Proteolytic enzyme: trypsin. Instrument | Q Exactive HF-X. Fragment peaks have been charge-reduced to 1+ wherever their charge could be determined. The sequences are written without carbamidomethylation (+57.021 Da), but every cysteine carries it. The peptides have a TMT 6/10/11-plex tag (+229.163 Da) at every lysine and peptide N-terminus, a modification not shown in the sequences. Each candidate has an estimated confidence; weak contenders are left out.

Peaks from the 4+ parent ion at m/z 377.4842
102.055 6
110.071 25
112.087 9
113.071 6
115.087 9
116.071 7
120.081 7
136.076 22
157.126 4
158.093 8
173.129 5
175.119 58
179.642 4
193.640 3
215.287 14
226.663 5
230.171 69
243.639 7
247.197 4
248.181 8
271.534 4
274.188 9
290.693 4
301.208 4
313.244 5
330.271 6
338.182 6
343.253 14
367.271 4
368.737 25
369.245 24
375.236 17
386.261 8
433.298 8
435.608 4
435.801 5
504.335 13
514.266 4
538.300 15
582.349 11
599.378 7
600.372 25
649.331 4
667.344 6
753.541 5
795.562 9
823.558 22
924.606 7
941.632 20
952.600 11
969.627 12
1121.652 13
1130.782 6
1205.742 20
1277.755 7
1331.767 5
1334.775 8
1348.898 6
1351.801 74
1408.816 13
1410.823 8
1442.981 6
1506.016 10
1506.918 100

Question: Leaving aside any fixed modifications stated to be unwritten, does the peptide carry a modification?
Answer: No, there is none to report.

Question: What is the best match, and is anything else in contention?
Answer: RPKEYTVR [99%]

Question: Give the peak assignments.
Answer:
m/z 102.055: immonium E
m/z 112.087: immonium R-NH3
m/z 136.076: immonium Y
m/z 158.093: y1-NH3
m/z 175.119: y1
m/z 193.640: b1++
m/z 230.171: whole tag
m/z 274.188: y2
m/z 375.236: y3
m/z 538.300: y4
m/z 649.331: y5-H2O
m/z 667.344: y5
m/z 823.558: b3-NH3
m/z 941.632: a4
m/z 952.600: b4-NH3
m/z 969.627: b4
m/z 1121.652: y7
m/z 1506.918: parent

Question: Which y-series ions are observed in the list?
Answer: y1, y2, y3, y4, y5 and y7.